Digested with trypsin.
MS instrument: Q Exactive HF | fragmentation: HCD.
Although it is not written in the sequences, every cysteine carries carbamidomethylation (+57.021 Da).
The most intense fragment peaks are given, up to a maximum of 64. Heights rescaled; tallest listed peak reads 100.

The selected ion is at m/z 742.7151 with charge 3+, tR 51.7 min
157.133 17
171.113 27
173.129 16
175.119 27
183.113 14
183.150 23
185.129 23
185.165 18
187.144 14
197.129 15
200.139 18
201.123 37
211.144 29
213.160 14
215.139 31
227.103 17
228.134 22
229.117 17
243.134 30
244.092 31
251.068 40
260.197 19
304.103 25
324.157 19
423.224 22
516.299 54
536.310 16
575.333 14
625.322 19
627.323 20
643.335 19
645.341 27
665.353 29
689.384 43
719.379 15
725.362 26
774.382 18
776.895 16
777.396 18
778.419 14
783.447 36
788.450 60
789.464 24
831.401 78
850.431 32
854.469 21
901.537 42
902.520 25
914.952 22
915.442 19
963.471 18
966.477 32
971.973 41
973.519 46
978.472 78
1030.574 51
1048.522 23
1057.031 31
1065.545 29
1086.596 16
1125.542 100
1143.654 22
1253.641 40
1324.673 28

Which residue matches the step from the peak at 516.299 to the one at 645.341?
Difference 129.042, in line with glutamate (E) (residue mass 129.043).

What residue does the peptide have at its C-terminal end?
Arginine, R.

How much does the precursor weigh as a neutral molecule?
2225.123 Da; that is (m/z − 1.00728) times 3.

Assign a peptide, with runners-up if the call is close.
{"LGINEFDLAKFFGEEPLMR": "very high, 99%"}

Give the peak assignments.
1125.542 is y9 | 978.472 is y8 | 831.401 is y7 | 516.299 is y4 | 971.973 is y16^2 | 1253.641 is y10 | 850.431 is y14^2 | 1057.031 is y18^2 | 1324.673 is y11 | 175.119 is y1 | 645.341 is y5 | 171.113 is b2 | 1048.522 is y18-NH3^2 | 914.952 is y15^2 | 627.323 is y10^2 | 777.396 is y13^2 M+1 | 774.382 is y6 | 776.895 is y13^2 | 719.379 is y12^2

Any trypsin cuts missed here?
n = 1; after K10.

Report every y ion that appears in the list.
y1, y4, y5, y6, y7, y8, y9, y10, y11, y12, y13, y14, y15, y16 and y18.

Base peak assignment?
m/z 1125.542 is assigned as y9, that is, the last 9 residues (FFGEEPLMR), charge 1+.

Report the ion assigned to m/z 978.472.
The signal at m/z 978.472 is annotated y8: the last 8 residues (FGEEPLMR), charge 1+.